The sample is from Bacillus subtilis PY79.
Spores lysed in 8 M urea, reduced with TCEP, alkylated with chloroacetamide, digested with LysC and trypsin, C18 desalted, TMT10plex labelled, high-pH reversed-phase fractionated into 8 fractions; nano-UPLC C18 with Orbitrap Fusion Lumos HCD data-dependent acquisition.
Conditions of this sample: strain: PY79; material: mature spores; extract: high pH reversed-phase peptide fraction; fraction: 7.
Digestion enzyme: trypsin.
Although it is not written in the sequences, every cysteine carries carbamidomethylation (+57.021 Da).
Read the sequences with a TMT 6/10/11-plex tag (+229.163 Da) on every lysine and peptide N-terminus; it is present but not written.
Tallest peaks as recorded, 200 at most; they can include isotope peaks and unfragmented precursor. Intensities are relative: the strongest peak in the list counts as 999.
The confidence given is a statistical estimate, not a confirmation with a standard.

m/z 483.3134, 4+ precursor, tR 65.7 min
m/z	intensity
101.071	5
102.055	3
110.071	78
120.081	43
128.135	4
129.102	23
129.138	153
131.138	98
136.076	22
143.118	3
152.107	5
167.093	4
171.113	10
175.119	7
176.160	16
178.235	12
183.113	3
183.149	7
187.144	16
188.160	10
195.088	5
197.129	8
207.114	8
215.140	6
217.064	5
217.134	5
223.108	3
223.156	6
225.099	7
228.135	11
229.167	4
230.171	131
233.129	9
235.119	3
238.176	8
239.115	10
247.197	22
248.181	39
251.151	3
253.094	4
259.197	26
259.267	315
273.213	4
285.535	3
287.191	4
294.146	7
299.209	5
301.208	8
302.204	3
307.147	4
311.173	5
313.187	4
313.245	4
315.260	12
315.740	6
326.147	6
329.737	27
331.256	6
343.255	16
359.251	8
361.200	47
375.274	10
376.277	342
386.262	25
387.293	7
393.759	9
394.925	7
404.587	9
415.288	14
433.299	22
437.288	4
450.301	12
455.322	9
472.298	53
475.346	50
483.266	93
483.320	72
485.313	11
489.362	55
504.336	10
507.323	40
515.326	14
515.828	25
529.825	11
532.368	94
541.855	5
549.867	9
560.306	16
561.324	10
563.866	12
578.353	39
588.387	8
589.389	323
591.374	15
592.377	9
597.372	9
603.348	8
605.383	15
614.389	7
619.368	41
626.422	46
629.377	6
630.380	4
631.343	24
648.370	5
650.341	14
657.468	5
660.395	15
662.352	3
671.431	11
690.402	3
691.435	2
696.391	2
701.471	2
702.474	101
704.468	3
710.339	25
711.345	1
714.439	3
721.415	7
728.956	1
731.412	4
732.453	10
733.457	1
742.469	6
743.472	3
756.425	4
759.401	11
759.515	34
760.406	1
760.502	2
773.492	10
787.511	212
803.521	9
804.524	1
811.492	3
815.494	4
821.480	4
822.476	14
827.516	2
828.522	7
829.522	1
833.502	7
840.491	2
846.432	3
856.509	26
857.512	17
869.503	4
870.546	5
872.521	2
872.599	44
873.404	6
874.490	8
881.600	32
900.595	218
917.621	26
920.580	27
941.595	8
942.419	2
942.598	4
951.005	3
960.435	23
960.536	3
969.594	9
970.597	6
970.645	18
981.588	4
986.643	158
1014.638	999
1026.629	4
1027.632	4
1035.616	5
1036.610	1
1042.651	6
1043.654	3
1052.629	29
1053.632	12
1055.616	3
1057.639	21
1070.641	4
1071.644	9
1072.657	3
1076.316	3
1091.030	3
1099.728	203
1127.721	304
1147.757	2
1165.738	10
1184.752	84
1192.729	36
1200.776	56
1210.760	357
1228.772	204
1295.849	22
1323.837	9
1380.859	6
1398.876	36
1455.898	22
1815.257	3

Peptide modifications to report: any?
No modification to report.

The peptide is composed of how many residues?
The peptide has 12 residues.

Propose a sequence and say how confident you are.
AKELNLTLGGVK 0.99

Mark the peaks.
imm E 102.055, reporter ion 128.135, reporter ion 129.138, reporter ion 131.138, int LG-CO 143.118, int LG 171.113, int LT-CO 187.144, int LT-H2O 197.129, int LT 215.140, int LN 228.135, tag ion 230.171, y2++ 238.176, a1+ 273.213, b1+ 301.208, b2++ 329.737, y1-NH3+ 359.251, y1+ 376.277, y2+ 475.346, y8++ 515.828, y3+ 532.368, y4+ 589.389, b8++ 671.431, b9-NH3++ 691.435, y5+ 702.474, int KELN 714.439, a3+ 759.515, b3+ 787.511, y6+ 803.521, y6+ M+1 804.524, a4+ 872.599, b4+ 900.595, a5+ 986.643, b5+ 1014.638, a6+ 1099.728, b6+ 1127.721, a7+ 1200.776, b7-H2O+ 1210.760, b7+ 1228.772, b8-H2O+ 1323.837, b9-H2O+ 1380.859, b9+ 1398.876, b10+ 1455.898

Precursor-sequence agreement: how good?
From the calculated m/z, 483.3131, an error of +0.7 ppm follows.

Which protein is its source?
Phosphate acetyltransferase (pta, P39646), residues 57 to 68.

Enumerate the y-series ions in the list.
y1, y2, y3, y4, y5, y6 and y8.

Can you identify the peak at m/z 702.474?
The m/z 702.474 peak is y5+, meaning the last 5 residues (LGGVK), charge 1+.